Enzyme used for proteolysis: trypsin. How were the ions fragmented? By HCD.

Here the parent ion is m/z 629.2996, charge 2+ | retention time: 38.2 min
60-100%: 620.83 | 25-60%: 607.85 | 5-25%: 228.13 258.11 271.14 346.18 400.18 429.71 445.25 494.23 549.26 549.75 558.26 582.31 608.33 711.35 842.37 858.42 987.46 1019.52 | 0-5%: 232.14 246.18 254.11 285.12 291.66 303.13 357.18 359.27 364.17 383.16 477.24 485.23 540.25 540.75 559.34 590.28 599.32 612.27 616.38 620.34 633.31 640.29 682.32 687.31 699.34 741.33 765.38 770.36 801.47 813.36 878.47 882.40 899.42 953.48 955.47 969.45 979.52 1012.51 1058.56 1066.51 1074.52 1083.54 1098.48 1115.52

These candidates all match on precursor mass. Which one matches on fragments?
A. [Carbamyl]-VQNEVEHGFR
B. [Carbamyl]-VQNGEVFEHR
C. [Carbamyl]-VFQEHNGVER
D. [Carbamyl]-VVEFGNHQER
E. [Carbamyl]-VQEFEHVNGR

[Carbamyl]-VQEFEHVNGR, option E. b and y ions matched: 5 for A, 5 for B, 3 for C, 2 for D and 15 for E.

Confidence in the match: 0.99
Peak identities: 232.14 y(2), 254.11 b(2)-17, 258.11 internal QE, 271.14 b(2), 291.66 y(5)^2+, 346.18 y(3), 383.16 b(3)-17, 400.18 b(3), 429.71 y(7)^2+, 445.25 y(4), 485.23 y(8)-18^2+, 494.23 y(8)^2+, 549.26 y(9)-18^2+, 549.75 y(9)-17^2+, 558.26 y(9)^2+, 582.31 y(5), 711.35 y(6), 813.36 b(6), 858.42 y(7), 969.45 y(8)-18, 987.46 y(8), 1115.52 y(9)